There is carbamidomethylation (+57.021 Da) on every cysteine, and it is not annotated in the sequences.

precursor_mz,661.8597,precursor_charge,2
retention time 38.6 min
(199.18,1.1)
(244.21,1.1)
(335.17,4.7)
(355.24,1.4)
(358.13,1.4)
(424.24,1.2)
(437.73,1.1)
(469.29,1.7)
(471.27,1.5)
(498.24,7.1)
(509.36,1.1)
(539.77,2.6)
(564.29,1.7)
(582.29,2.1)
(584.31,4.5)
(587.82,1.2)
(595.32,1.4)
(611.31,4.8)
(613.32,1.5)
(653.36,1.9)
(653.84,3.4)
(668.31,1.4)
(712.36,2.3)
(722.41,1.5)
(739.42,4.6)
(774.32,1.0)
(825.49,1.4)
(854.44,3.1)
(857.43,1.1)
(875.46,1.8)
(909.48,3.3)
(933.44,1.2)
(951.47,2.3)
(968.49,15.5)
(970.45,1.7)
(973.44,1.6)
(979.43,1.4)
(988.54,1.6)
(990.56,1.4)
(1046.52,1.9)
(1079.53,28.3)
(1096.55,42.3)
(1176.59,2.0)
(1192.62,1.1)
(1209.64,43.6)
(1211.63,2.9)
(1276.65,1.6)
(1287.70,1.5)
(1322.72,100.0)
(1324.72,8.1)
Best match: ILQNDKLYGMK
Reliability: 0.99
Modifications: none
Chemical formula: C59H99N15O17S
Calculated mass: 1321.7064 Da
Mass error: -1.2 ppm
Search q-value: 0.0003
From protein: DNA-directed RNA polymerase subunit beta' (rpoC, A5FIJ4)
Position in protein: 1292-1302
Taxon: Flavobacterium johnsoniae
Neutral mass: 1321.705 Da
Peptide ends: one end was not made by the enzyme
Residues the ladder does not order: G9-M10
Fragment ions: a2 at 199.18 | y3 at 335.17 | b3 at 355.24 | b4 at 469.29 | y4 at 498.24 | y9-H2O++ at 539.77 | b5 at 584.31 | y5 at 611.31 | precursor-NH3++ at 653.36 | y6 at 739.42 | b7 at 825.49 | y7 at 854.44 | y8-NH3 at 951.47 | y8 at 968.49 | b8 at 988.54 | y9-NH3 at 1079.53 | y9 at 1096.55 | b10 at 1176.59 | y10-NH3 at 1192.62 | y10 at 1209.64 | precursor at 1322.72

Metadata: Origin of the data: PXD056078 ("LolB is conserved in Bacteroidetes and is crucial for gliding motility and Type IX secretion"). Taxon: Flavobacterium johnsoniae. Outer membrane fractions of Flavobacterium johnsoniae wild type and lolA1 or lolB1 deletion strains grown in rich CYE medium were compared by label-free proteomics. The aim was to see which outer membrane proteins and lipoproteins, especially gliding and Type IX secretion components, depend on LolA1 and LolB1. Enzyme used for proteolysis: trypsin. The mass spectrometer was timsTOF Pro.